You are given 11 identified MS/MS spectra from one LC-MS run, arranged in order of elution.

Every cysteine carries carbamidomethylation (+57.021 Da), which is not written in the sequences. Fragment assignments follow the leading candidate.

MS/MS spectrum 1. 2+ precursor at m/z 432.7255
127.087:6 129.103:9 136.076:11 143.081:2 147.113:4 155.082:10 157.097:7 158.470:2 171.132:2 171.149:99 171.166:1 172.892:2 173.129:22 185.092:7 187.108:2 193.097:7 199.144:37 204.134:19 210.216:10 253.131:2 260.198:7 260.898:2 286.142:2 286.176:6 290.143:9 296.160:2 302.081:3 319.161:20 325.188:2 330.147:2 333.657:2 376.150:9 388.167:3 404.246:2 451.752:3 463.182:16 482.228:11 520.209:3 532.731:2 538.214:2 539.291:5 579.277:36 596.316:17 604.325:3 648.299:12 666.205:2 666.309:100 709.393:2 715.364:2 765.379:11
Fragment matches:
y1+ 147.113
y2+ 204.134
y3+ 319.161
y4+ 482.228
y5+ 579.277
y5++ 290.143
y6+ 666.309
y6++ 333.657
y7+ 765.379
b2+ 199.144
b3+ 286.176
y1-H2O+ 129.103
y2-NH3+ 187.108
y6-H2O+ 648.299
a2+ 171.149
int(SP-CO) 157.097
int(SP) 185.092
int(PYN(+0.98)) 376.150
int(SPYN(+0.98)) 463.182
immonium Y 136.076
Proposed sequence: VVSPYN(+0.98)GK, 99%
PTMs: deamidation on N6
Neutral mass: 863.436 Da

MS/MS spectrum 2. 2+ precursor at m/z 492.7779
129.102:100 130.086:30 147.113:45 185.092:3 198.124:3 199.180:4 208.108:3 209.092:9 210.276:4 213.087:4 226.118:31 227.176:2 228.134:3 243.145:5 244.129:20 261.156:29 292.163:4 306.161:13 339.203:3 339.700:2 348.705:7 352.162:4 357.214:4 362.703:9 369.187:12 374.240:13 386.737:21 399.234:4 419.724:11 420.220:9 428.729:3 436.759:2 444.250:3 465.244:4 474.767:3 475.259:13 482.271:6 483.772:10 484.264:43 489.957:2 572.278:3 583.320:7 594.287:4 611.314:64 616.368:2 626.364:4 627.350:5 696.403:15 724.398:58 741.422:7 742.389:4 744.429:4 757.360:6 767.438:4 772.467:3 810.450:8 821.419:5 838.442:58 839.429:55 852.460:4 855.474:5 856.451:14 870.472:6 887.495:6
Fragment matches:
y1+ 147.113
y2+ 261.156
y3+ 374.240
y5+ 616.368
y6+ 772.467
y6++ 386.737
y7+ 887.495
y7++ 444.250
b2+ 213.087
b3+ 369.187
b4+ 482.271
b5+ 611.314
b5++ 306.161
b6+ 724.398
b6++ 362.703
b7+ 838.442
b7++ 419.724
y1-H2O+ 129.102
y1-NH3+ 130.086
y2-H2O+ 243.145
y2-NH3+ 244.129
y3-NH3+ 357.214
y7-NH3+ 870.472
b3-NH3+ 352.162
b4-NH3+ 465.244
b5-NH3+ 594.287
b7-NH3+ 821.419
a2+ 185.092
a5+ 583.320
a6+ 696.403
a7+ 810.450
precursor-H2O++ 483.772
precursor-NH3++ 484.264
int(LN) 228.134
int(RLE) 399.234
Proposed sequence: PDRLELNK, 99%
PTMs: none
Neutral mass: 983.541 Da

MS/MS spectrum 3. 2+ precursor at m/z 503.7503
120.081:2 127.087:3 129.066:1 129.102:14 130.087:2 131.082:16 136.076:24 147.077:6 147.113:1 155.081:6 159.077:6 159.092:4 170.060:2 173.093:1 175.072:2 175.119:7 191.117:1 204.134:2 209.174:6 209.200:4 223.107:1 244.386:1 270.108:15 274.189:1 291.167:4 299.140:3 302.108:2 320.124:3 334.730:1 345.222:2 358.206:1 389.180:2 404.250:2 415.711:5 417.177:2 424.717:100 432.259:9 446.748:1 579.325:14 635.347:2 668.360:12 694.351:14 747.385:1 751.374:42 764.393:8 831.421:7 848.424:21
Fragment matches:
y1+ 147.113
y2+ 204.134
y3+ 291.167
y4+ 404.250
y6+ 668.360
y7+ 831.421
b2+ 175.072
y1-H2O+ 129.102
y1-NH3+ 130.087
b3-H2O+ 320.124
a2+ 147.077
immonium Y 136.076
Proposed sequence: SSYYTLSGK picked at isotope +1, 95%
PTMs: none
Neutral mass: 1005.486 Da (M+1 peak)

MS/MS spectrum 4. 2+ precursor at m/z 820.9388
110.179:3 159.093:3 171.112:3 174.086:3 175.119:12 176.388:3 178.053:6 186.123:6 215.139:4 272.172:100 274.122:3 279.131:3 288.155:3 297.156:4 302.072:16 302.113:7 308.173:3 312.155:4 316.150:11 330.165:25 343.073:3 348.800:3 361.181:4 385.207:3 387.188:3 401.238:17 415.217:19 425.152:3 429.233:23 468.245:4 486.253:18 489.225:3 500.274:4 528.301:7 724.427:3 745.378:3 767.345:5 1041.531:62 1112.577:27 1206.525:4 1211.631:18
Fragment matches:
y1+ 175.119
y2+ 272.172
y7+ 745.378
y10+ 1041.531
y11+ 1112.577
y12+ 1211.631
b2+ 215.139
b3+ 330.165
b4+ 429.233
b5+ 528.301
b3-H2O+ 312.155
a4+ 401.238
int(VA) 171.112
int(VST) 288.155
int(PAQ) 297.156
int(TDV) 316.150
int(DVVA) 385.207
int(TDVV) 415.217
Proposed sequence: ITDVVAPAQAVSTDPR picked at isotope +1, 99%
PTMs: none
Neutral mass: 1639.863 Da (M+1 peak)

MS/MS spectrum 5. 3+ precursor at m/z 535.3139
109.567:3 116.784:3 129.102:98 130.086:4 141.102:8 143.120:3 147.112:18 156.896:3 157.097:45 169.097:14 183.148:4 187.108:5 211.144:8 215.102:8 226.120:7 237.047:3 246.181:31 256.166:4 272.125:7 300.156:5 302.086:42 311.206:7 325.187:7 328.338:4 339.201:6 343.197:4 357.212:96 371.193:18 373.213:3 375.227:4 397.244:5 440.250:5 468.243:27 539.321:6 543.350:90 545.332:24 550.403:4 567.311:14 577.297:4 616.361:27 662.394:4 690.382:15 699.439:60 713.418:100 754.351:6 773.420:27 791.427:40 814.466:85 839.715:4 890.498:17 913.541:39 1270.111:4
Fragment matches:
y1+ 147.112
y2+ 246.181
y3+ 375.227
y5+ 545.332
y6+ 616.361
y7+ 713.418
y7++ 357.212
y9+ 913.541
b6+ 690.382
b7+ 791.427
b8+ 890.498
y1-H2O+ 129.102
y1-NH3+ 130.086
b7-H2O+ 773.420
a2+ 143.120
int(PA-CO) 141.102
int(PA) 169.097
int(PAG) 226.120
int(GIE) 300.156
int(VPAG) 325.187
int(PAGI) 339.201
int(AGIE) 371.193
int(VTVP) 397.244
int(PAGIE) 468.243
int(PAGIEV) 567.311
Proposed sequence: IGYKEVTVPAGIEVK picked at isotope +1, 90%
PTMs: none
Neutral mass: 1602.920 Da (M+1 peak)

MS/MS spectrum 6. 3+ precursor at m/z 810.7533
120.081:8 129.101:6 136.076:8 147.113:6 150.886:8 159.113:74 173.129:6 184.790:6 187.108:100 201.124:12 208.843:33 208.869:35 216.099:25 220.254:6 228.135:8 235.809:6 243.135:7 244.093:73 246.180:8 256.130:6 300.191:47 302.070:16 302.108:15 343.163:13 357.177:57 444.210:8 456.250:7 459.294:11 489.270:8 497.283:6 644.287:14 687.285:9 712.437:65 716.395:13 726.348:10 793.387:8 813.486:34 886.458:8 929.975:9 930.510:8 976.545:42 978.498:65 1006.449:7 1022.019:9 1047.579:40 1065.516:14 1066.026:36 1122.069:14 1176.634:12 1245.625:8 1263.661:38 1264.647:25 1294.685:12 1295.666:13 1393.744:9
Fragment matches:
y1+ 147.113
y2+ 246.180
y4+ 489.270
y6+ 716.395
y8+ 930.510
y11+ 1294.685
y12+ 1393.744
y16++ 886.458
y17++ 929.975
y18++ 978.498
y19++ 1022.019
y20++ 1065.516
y21++ 1122.069
b2+ 187.108
b3+ 300.191
y1-H2O+ 129.101
b5-H2O+ 456.250
a2+ 159.113
int(NEV) 343.163
int(INE) 357.177
immonium Y 136.076
y20++ 13C 1066.026
Proposed sequence: SVISSPSPSGHVSNYTININEVK picked at isotope +1, 99%
PTMs: none
Neutral mass: 2429.238 Da (M+1 peak)

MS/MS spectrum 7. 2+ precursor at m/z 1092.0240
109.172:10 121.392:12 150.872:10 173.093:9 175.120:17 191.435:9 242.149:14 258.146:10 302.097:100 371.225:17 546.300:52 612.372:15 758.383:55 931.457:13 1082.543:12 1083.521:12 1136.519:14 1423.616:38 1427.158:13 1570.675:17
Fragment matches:
y1+ 175.120
y5+ 546.300
y7+ 758.383
y10+ 1136.519
y13+ 1423.616
y14+ 1570.675
b2+ 258.146
b3+ 371.225
b5+ 612.372
int(LQ) 242.149
Proposed sequence: EKLQIFGDDYNTPDGTNVR picked at isotope +1, 90%
PTMs: none
Neutral mass: 2182.033 Da (M+1 peak)

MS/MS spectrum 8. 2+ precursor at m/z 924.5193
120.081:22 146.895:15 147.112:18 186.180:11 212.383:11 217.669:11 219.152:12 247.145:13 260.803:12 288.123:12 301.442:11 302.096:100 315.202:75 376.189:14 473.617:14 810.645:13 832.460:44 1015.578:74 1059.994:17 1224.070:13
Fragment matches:
y1+ 147.112
y3+ 315.202
y9+ 1015.578
b2+ 247.145
b3+ 376.189
b7+ 832.460
a2+ 219.152
immonium F 120.081
Proposed sequence: FVETNKIPFIETLPAK picked at isotope +1, 90%
PTMs: none
Neutral mass: 1847.024 Da (M+1 peak)

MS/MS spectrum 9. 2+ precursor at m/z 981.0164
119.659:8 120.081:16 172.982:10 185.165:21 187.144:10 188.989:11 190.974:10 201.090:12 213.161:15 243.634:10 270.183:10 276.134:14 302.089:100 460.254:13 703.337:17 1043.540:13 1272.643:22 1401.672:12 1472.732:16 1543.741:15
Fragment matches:
y4+ 460.254
y6+ 703.337
y9+ 1043.540
y11+ 1272.643
y12+ 1401.672
y13+ 1472.732
y14+ 1543.741
b2+ 213.161
b3+ 270.183
a2+ 185.165
int(GFA) 276.134
immonium F 120.081
Proposed sequence: LVGFAAETQNLLENGQQK picked at isotope +1, 99%
PTMs: none
Neutral mass: 1960.018 Da (M+1 peak)

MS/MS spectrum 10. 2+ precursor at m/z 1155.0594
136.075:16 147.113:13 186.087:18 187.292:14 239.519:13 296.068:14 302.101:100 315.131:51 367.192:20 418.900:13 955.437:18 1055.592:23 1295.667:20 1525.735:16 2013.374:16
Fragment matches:
y1+ 147.113
y3+ 367.192
y8+ 955.437
b2+ 186.087
b3+ 315.131
immonium Y 136.075
Proposed sequence: NAELNEIENVNIWESSVYGK picked at isotope +1, 85%
PTMs: none
Neutral mass: 2308.104 Da (M+1 peak)

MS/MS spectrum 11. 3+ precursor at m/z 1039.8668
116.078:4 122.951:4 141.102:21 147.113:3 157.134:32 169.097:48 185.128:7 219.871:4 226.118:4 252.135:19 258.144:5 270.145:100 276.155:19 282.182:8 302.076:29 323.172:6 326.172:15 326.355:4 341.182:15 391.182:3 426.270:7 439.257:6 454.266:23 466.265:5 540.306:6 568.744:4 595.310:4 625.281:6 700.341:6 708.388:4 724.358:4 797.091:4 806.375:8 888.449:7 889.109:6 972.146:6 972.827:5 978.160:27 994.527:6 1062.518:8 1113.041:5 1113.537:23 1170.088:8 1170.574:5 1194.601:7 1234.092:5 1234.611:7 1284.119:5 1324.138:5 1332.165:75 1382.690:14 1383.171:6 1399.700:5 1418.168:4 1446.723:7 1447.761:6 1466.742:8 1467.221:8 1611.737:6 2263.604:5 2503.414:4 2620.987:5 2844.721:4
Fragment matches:
y1+ 147.113
y2+ 276.155
y3+ 391.182
y5+ 625.281
y6+ 724.358
y12+ 1399.700
y12++ 700.341
y14+ 1611.737
y14++ 806.375
y19++ 1062.518
y20++ 1113.041
y22++ 1234.092
y24++ 1332.165
y25++ 1382.690
y27++ 1466.742
y27+++ 978.160
b2+ 185.128
b3+ 282.182
b5+ 454.266
y2-H2O+ 258.144
a2+ 157.134
a5+ 426.270
int(PAT-H2O) 252.135
int(PAT) 270.145
int(PVE) 326.172
int(PVEI) 439.257
int(PATPV) 466.265
int(PVEIT) 540.306
int(PATPVE) 595.310
y20++ 13C 1113.537
Proposed sequence: ALPATPVEITGLNEVPDSGDRFIVFSDEK picked at isotope +1, 99%
PTMs: none
Neutral mass: 3116.579 Da (M+1 peak)

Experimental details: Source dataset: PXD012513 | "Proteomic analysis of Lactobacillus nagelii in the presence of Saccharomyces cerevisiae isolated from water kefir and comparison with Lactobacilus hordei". Cultures TCA-precipitated, acetone washed, urea lysis with glass-bead disruption, DTT reduction, chloroacetamide alkylation, trypsin digestion, C18 desalting; nanoLC C18 120 min gradient on Q Exactive HF, data-dependent HCD, label-free. Sample conditions: organism: Liquorilactobacillus hordei; strain: TMW 1.1822; material: whole culture cells; treatment: none (single culture); time: 10 hour; medium: water kefir medium. Proteins were cut into peptides with trypsin. Acquired on Q Exactive HF with HCD.